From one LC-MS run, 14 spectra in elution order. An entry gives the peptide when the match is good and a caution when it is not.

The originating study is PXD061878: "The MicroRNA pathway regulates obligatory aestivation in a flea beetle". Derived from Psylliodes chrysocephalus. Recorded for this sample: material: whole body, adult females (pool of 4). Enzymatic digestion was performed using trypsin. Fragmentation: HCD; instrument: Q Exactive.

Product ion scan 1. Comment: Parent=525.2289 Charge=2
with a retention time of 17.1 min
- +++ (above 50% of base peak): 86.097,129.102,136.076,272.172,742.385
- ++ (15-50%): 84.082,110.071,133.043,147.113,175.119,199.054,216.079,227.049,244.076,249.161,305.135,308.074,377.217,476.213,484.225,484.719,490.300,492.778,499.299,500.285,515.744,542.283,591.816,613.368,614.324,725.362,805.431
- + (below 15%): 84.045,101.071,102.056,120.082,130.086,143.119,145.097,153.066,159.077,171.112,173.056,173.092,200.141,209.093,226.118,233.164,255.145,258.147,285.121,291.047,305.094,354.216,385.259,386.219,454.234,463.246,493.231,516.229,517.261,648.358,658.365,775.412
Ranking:
1) C(+57.02)M(+15.99)QDNLPR (almost certain)
Calculated mass: 1048.4430 Da; Bond coverage: 6 of 7; Taxon: Psylliodes chrysocephalus; Stretches of unproven order: C1-M2
Fragment matches:
* 84.045 = Q-NH3 immonium
* 86.097 = L/I immonium
* 101.071 = Q immonium
* 133.043 = a1
* 175.119 = y1
* 244.076 = b2-CH4SO
* 255.145 = y2-NH3
* 272.172 = y2
* 308.074 = b2
* 385.259 = y3
* 493.231 = precursor-CH4SO^2+
* 499.299 = y4
* 516.229 = precursor-H2O^2+
* 614.324 = y5
* 725.362 = y6-NH3
* 742.385 = y6

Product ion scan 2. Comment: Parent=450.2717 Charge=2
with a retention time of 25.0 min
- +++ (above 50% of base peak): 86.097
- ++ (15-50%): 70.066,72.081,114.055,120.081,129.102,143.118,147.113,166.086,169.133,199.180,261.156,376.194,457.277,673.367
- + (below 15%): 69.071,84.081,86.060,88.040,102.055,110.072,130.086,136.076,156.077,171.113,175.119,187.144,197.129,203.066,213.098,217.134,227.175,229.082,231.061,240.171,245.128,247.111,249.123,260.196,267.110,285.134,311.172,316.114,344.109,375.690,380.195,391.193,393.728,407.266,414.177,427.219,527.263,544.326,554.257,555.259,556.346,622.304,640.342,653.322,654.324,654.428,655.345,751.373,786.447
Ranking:
1) LLEHFIK (more likely than not)
2) LIEHFLK (less likely)
3) LLEHFLK (less likely)
Fragment matches (best match):
* 84.081 = K-NH3 immonium
* 86.097 = L/I immonium
* 102.055 = E immonium
* 110.072 = H immonium
* 120.081 = F immonium
* 129.102 = y1-H2O
* 130.086 = y1-NH3
* 147.113 = y1
* 199.180 = a2
* 227.175 = b2
* 260.196 = y2
* 380.195 = internal-LEH
* 393.728 = y6^2+
* 407.266 = y3
* 414.177 = internal-EHF
* 527.263 = internal-LEHF
* 544.326 = y4
* 640.342 = b5
* 655.345 = y5-H2O
* 673.367 = y5
* 786.447 = y6

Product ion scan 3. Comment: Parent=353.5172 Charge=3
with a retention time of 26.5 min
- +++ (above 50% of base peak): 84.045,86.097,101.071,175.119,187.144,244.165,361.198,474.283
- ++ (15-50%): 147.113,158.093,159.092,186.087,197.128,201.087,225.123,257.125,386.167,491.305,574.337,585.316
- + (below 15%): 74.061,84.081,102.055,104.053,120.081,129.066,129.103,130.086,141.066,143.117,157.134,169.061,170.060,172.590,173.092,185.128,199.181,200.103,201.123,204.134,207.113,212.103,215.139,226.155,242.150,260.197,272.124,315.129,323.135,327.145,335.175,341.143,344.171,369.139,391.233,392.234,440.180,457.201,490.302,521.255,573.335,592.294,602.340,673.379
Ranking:
1) ANAEAQLWR (almost certain)
Calculated mass: 1057.5305 Da; Bond coverage: 7 of 8; Taxon: Psylliodes chrysocephalus; Stretches of unproven order: A1-N2
Fragment matches:
* 84.045 = E-H2O immonium
* 86.097 = L/I immonium
* 101.071 = Q immonium
* 102.055 = E immonium
* 158.093 = a2
* 159.092 = W immonium
* 169.061 = b2-NH3
* 172.590 = y2-NH3^2+
* 173.092 = internal-AE-CO
* 175.119 = y1
* 186.087 = b2
* 200.103 = internal-AQ
* 201.087 = internal-AE
* 242.150 = internal-QL
* 257.125 = b3
* 272.124 = internal-AEA
* 315.129 = internal-NAE
* 344.171 = y2-NH3
* 361.198 = y2
* 369.139 = b4-NH3
* 386.167 = b4
* 440.180 = b5-NH3
* 457.201 = b5
* 474.283 = y3
* 585.316 = y4-NH3
* 602.340 = y4
* 673.379 = y5

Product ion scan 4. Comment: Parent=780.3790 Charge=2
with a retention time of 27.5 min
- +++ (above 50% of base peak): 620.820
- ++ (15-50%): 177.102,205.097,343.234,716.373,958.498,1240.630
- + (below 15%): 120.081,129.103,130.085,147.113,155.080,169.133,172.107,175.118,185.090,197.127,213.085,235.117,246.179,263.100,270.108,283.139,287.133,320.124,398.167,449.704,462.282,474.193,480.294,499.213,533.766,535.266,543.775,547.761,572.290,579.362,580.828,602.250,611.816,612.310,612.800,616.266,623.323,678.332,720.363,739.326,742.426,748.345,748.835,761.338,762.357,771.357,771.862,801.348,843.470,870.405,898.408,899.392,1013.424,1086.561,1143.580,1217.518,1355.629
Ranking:
1) GFDPGQDTYVHPVK (almost certain)
Calculated mass: 1558.7416 Da; Bond coverage: 12 of 13; Taxon: Psylliodes chrysocephalus; Stretches of unproven order: G1-F2
Fragment matches:
* 120.081 = F immonium
* 129.103 = y1-H2O
* 130.085 = y1-NH3
* 147.113 = y1
* 155.080 = internal-PG
* 169.133 = internal-PV-CO
* 177.102 = a2
* 185.090 = internal-DP-CO
* 197.127 = internal-PV
* 205.097 = b2
* 213.085 = internal-DP
* 235.117 = internal-HP
* 246.179 = y2
* 263.100 = internal-FD
* 270.108 = internal-DPG
* 283.139 = internal-PGQ
* 320.124 = b3
* 343.234 = y3
* 398.167 = internal-DPGQ
* 462.282 = y4-H2O
* 474.193 = b5
* 480.294 = y4
* 499.213 = internal-PGQDT
* 535.266 = y9-NH3^2+
* 543.775 = y9^2+
* 572.290 = y10^2+
* 579.362 = y5
* 602.250 = b6
* 611.816 = y11-H2O^2+
* 612.310 = y11-NH3^2+
* 620.820 = y11^2+
* 678.332 = y12^2+
* 742.426 = y6
* 771.862 = precursor-NH3^2+
* 843.470 = y7
* 958.498 = y8
* 1086.561 = y9
* 1143.580 = y10
* 1217.518 = b11
* 1240.630 = y11

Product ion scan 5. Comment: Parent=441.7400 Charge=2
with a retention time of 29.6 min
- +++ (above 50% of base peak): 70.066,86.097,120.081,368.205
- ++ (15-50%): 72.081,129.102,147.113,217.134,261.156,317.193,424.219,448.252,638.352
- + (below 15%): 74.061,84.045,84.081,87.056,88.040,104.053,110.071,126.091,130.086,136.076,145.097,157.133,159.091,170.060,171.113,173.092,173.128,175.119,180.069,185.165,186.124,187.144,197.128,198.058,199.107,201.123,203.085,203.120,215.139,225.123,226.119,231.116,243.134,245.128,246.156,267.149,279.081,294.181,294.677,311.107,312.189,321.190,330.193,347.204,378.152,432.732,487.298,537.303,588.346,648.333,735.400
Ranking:
1) FPTLYNK (almost certain)
Calculated mass: 881.4647 Da; Bond coverage: 6 of 6; Taxon: Psylliodes chrysocephalus; Stretches of unproven order: none
Fragment matches:
* 70.066 = P immonium
* 74.061 = T immonium
* 84.081 = K-NH3 immonium
* 86.097 = L/I immonium
* 87.056 = N immonium
* 120.081 = F immonium
* 129.102 = y1-H2O
* 130.086 = y1-NH3
* 136.076 = Y immonium
* 147.113 = y1
* 171.113 = internal-PT-CO
* 187.144 = internal-TL-CO
* 197.128 = internal-TL-H2O
* 199.107 = internal-PT
* 215.139 = internal-TL
* 217.134 = a2
* 245.128 = b2
* 261.156 = y2
* 294.181 = internal-PTL-H2O
* 312.189 = internal-PTL
* 368.205 = y6^2+
* 424.219 = y3
* 432.732 = precursor-H2O^2+
* 537.303 = y4
* 638.352 = y5
* 735.400 = y6

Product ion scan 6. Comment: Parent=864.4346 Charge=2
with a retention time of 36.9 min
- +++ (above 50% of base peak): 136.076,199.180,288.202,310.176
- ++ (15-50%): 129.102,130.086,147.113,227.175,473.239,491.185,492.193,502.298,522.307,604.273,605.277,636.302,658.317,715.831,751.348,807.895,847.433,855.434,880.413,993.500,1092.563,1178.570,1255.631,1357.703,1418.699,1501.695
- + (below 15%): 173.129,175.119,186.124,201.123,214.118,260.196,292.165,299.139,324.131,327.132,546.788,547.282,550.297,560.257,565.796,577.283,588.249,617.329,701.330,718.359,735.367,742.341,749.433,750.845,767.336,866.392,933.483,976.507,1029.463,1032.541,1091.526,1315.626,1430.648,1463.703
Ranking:
1) IIADHSDQLVYYYK (almost certain)
Calculated mass: 1726.8566 Da; Bond coverage: 12 of 13; Taxon: Psylliodes chrysocephalus; Stretches of unproven order: S6-D7
Fragment matches:
* 129.102 = y1-H2O
* 130.086 = y1-NH3
* 136.076 = Y immonium
* 147.113 = y1
* 199.180 = a2
* 227.175 = b2
* 292.165 = y2-H2O
* 299.139 = internal-YY-CO
* 310.176 = y2
* 324.131 = internal-ADH
* 327.132 = internal-YY
* 473.239 = y3
* 546.788 = b10^2+
* 550.297 = b5
* 636.302 = y4
* 658.317 = y10^2+
* 701.330 = b12-NH3^2+
* 715.831 = y11^2+
* 735.367 = y5
* 742.341 = y12-H2O^2+
* 751.348 = y12^2+
* 807.895 = y13^2+
* 855.434 = precursor-H2O^2+
* 880.413 = b8
* 976.507 = y7
* 993.500 = b9
* 1092.563 = b10
* 1178.570 = y9
* 1255.631 = b11
* 1315.626 = y10
* 1418.699 = b12
* 1430.648 = y11
* 1501.695 = y12

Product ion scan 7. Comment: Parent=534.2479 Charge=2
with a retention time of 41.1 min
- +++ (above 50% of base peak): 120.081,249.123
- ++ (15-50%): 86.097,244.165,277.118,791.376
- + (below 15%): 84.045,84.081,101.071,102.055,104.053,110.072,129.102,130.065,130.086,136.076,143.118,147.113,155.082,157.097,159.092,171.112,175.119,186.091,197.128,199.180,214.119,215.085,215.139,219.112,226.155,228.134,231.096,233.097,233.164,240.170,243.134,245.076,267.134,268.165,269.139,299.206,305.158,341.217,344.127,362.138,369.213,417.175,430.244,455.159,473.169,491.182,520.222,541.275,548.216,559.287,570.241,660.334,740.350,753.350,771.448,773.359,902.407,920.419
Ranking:
1) FEMTEWPK (almost certain)
Calculated mass: 1066.4794 Da; Bond coverage: 7 of 7; Taxon: Psylliodes chrysocephalus; Stretches of unproven order: none
Fragment matches:
* 84.045 = E-H2O immonium
* 84.081 = K-NH3 immonium
* 102.055 = E immonium
* 104.053 = M immonium
* 120.081 = F immonium
* 129.102 = y1-H2O
* 130.086 = y1-NH3
* 147.113 = y1
* 159.092 = W immonium
* 215.085 = internal-MT-H2O
* 226.155 = y2-H2O
* 231.096 = internal-TE
* 233.097 = internal-MT
* 244.165 = y2
* 249.123 = a2
* 277.118 = b2
* 344.127 = internal-EMT-H2O
* 362.138 = internal-EMT
* 417.175 = internal-TEW
* 430.244 = y3
* 491.182 = internal-EMTE
* 541.275 = y4-H2O
* 548.216 = internal-MTEW
* 559.287 = y4
* 660.334 = y5
* 773.359 = y6-H2O
* 791.376 = y6
* 902.407 = y7-H2O
* 920.419 = y7

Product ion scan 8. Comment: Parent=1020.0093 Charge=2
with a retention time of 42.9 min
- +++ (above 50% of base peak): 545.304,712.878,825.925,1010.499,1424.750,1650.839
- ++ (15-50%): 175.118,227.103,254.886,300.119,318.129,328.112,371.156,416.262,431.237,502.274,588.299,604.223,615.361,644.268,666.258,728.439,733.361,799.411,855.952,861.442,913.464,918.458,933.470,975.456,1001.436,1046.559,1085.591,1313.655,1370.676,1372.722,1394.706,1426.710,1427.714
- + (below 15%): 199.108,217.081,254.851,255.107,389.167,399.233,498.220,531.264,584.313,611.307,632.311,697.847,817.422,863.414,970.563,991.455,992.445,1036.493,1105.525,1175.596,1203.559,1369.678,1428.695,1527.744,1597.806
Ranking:
1) TDTAPEPNQDELILAQQR (almost certain)
Calculated mass: 2037.9967 Da; Bond coverage: 11 of 17; Taxon: Psylliodes chrysocephalus; Stretches of unproven order: T1-D2, P5-E6, P7-Q9, E11-L12
Fragment matches:
* 175.118 = y1
* 199.108 = internal-PE-CO
* 217.081 = b2
* 227.103 = internal-PE
* 300.119 = b3-H2O
* 318.129 = b3
* 371.156 = b4-H2O
* 389.167 = b4
* 431.237 = y3
* 502.274 = y4
* 615.361 = y5
* 712.878 = y12^2+
* 728.439 = y6
* 825.925 = y14^2+
* 861.442 = y15^2+
* 970.563 = y8
* 1085.591 = y9
* 1424.750 = y12
* 1650.839 = y14

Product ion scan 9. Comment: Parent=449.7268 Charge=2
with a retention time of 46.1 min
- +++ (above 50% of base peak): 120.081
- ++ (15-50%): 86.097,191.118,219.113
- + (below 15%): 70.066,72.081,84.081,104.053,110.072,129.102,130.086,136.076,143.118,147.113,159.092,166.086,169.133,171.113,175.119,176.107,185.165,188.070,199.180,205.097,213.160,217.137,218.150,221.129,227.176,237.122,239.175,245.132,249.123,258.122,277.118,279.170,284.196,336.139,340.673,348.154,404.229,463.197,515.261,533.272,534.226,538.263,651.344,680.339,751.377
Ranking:
1) FAFEWAK (almost certain)
Calculated mass: 897.4385 Da; Bond coverage: 6 of 6; Taxon: Psylliodes chrysocephalus; Stretches of unproven order: none
Fragment matches:
* 84.081 = K-NH3 immonium
* 120.081 = F immonium
* 129.102 = y1-H2O
* 130.086 = y1-NH3
* 147.113 = y1
* 159.092 = W immonium
* 191.118 = a2
* 218.150 = y2
* 219.113 = b2
* 249.123 = internal-FE-CO
* 258.122 = internal-WA
* 277.118 = internal-FE
* 340.673 = y5^2+
* 348.154 = internal-AFE
* 404.229 = y3
* 463.197 = internal-FEW
* 515.261 = y4-H2O
* 533.272 = y4
* 680.339 = y5
* 751.377 = y6

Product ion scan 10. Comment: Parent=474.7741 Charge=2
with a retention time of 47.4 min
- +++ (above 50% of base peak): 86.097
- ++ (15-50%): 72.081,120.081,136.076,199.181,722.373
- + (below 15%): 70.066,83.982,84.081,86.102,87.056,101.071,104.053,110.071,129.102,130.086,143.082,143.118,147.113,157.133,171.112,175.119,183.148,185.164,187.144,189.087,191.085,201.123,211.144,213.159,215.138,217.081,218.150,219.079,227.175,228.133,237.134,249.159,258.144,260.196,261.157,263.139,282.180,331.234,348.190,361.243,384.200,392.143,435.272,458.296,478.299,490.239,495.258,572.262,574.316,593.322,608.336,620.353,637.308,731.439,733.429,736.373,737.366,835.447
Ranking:
1) LIEDFLAK (almost certain)
Calculated mass: 947.5328 Da; Bond coverage: 7 of 7; Taxon: Psylliodes chrysocephalus; Stretches of unproven order: none
Fragment matches:
* 84.081 = K-NH3 immonium
* 86.097 = L/I immonium
* 120.081 = F immonium
* 129.102 = y1-H2O
* 130.086 = y1-NH3
* 147.113 = y1
* 199.181 = a2
* 201.123 = y2-NH3
* 218.150 = y2
* 227.175 = b2
* 331.234 = y3
* 392.143 = internal-EDF
* 478.299 = y4
* 593.322 = y5
* 722.373 = y6
* 835.447 = y7

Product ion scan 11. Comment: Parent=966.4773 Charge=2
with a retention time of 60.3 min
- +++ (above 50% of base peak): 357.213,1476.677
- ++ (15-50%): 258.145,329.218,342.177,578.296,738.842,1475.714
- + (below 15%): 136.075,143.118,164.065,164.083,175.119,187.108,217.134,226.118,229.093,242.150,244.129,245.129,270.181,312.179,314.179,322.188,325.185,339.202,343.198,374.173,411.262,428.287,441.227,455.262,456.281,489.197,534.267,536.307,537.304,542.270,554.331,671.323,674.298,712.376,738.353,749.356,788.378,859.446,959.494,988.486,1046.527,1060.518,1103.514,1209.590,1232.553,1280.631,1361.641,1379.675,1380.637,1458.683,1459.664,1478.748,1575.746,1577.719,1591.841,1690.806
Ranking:
1) IQLSESDVFEIHPDFR (highly likely)
Calculated mass: 1930.9425 Da; Bond coverage: 8 of 15; Taxon: Psylliodes chrysocephalus; Stretches of unproven order: I1-Q2, S4-E5, S6-V8, F9-I11, P13-D14
Fragment matches:
* 175.119 = y1
* 242.150 = b2
* 322.188 = y2
* 534.267 = y4
* 671.323 = y5
* 1060.518 = y8
* 1361.641 = y11
* 1577.719 = y13
* 1690.806 = y14

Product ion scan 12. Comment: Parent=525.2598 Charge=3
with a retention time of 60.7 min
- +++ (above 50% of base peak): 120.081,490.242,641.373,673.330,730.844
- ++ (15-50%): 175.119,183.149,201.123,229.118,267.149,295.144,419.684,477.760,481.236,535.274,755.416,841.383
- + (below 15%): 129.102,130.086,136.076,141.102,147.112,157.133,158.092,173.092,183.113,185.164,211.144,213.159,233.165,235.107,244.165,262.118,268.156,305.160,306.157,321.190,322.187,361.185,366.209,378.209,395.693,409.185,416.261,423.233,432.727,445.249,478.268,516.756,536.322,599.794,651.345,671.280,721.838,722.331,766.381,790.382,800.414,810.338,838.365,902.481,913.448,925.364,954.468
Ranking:
1) IDFEDRFDLTFR (almost certain)
Calculated mass: 1572.7573 Da; Bond coverage: 10 of 11; Taxon: Psylliodes chrysocephalus; Stretches of unproven order: R6-F7
Fragment matches:
* 120.081 = F immonium
* 158.092 = y1-NH3
* 175.119 = y1
* 201.123 = a2
* 229.118 = b2
* 305.160 = y2-NH3
* 322.187 = y2
* 423.233 = y3
* 477.760 = y7^2+
* 535.274 = y8^2+
* 536.322 = y4
* 599.794 = y9^2+
* 651.345 = y5
* 673.330 = y10^2+
* 721.838 = y11-H2O^2+
* 722.331 = y11-NH3^2+
* 730.844 = y11^2+

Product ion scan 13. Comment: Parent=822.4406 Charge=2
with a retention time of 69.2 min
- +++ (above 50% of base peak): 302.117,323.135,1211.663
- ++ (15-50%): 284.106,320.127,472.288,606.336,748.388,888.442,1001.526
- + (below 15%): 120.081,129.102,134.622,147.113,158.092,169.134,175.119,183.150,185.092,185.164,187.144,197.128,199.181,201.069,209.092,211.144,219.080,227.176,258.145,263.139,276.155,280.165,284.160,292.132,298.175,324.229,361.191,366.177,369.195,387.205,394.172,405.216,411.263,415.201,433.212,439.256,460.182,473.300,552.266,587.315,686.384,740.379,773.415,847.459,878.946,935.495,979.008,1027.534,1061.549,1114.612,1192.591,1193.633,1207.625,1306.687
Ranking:
1) MSTIPIIDSVDPISR (almost certain)
Calculated mass: 1642.8600 Da; Bond coverage: 11 of 14; Taxon: Psylliodes chrysocephalus; Stretches of unproven order: M1-S2, P12-S14
Fragment matches:
* 158.092 = y1-NH3
* 175.119 = y1
* 183.150 = internal-IP-CO
* 199.181 = internal-II-CO
* 201.069 = b2-H2O
* 211.144 = internal-IP
* 219.080 = b2
* 227.176 = internal-II
* 280.165 = internal-PIS-H2O
* 292.132 = a3
* 298.175 = internal-PIS
* 302.117 = b3-H2O
* 320.127 = b3
* 324.229 = internal-IPI
* 405.216 = a4
* 415.201 = b4-H2O
* 433.212 = b4
* 439.256 = internal-PIID
* 472.288 = y4
* 587.315 = y5
* 606.336 = y11^2+
* 686.384 = y6
* 773.415 = y7
* 888.442 = y8
* 1001.526 = y9
* 1114.612 = y10
* 1211.663 = y11

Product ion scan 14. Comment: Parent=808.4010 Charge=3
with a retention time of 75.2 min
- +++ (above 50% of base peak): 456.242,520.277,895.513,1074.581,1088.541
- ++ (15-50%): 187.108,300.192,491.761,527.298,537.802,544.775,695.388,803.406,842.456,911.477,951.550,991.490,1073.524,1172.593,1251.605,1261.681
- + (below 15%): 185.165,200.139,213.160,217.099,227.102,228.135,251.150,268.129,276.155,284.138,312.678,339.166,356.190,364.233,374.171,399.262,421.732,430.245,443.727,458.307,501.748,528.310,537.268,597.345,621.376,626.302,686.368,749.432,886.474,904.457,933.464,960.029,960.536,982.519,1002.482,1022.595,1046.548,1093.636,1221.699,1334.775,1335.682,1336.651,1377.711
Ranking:
1) HLLYPAFC(+57.02)AVYPSTPWPFEK (almost certain)
Calculated mass: 2422.1820 Da; Bond coverage: 15 of 19; Taxon: Psylliodes chrysocephalus; Stretches of unproven order: H1-L2, P15-W16, P17-F18, E19-K20
Fragment matches:
* 251.150 = b2
* 276.155 = y2
* 284.138 = internal-PW
* 312.678 = b5^2+
* 364.233 = b3
* 374.171 = internal-PFE
* 421.732 = b7^2+
* 443.727 = y7-H2O^2+
* 501.748 = b8^2+
* 520.277 = y4
* 527.298 = b4
* 537.268 = b9^2+
* 544.775 = y9^2+
* 626.302 = y10^2+
* 695.388 = b6
* 803.406 = y6
* 842.456 = b7
* 904.457 = y7
* 991.490 = y8
* 1002.482 = b8
* 1073.524 = b9
* 1088.541 = y9
* 1172.593 = b10
* 1251.605 = y10